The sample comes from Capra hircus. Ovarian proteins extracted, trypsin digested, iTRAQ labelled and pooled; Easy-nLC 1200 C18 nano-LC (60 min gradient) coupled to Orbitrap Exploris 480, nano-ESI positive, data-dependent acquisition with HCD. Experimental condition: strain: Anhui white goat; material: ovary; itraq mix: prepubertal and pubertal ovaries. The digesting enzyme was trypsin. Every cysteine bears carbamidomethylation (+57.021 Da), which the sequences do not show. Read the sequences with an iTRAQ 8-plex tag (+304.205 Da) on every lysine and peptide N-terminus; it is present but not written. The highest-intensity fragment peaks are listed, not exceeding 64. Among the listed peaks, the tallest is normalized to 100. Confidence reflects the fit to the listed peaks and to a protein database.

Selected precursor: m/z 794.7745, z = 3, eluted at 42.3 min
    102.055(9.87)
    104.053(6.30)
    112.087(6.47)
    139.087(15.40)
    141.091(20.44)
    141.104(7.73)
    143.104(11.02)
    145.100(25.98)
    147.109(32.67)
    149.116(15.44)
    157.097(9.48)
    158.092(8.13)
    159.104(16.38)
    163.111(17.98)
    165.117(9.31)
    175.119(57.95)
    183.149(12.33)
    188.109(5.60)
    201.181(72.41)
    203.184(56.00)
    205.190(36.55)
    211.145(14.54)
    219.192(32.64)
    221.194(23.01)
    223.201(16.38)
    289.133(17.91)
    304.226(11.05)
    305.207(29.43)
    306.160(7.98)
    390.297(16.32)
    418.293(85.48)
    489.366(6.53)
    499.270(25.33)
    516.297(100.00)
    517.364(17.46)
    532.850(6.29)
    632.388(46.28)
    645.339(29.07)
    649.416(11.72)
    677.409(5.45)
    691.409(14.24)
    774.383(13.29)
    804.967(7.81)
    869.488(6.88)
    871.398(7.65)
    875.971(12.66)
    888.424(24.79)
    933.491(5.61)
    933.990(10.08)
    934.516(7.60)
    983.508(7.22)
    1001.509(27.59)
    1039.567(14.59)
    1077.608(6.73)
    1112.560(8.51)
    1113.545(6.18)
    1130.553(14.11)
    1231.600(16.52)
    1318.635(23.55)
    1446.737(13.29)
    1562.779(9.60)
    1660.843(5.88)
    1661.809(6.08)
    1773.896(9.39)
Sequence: LVDKSTELNEEPLMR (99%)
Modifications: only the fixed ones; Calculated monoisotopic mass: 2381.3086 Da; Precursor error: -2.9 ppm; Bonds covered: 13 of 14; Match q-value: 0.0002; Measured neutral mass: 2381.302 Da
Assignments: 102.055 immonium E, 104.053 immonium M, 112.087 immonium R-NH3, 158.092 y1-NH3, 175.119 y1, 183.149 internal PL-CO, 211.145 internal PL, 289.133 y2-NH3, 306.160 y2, 390.297 a1, 418.293 b1, 489.366 a2, 499.270 y4-NH3, 516.297 y4, 517.364 b2, 532.850 b4^2, 632.388 b3, 645.339 y5, 691.409 b7^2, 774.383 y6, 804.967 b9^2, 869.488 b10^2, 871.398 y7-NH3, 875.971 y12^2, 888.424 y7, 933.491 y13^2, 933.990 y13^2 iso1, 983.508 y8-H2O, 1001.509 y8, 1130.553 y9, 1231.600 y10, 1318.635 y11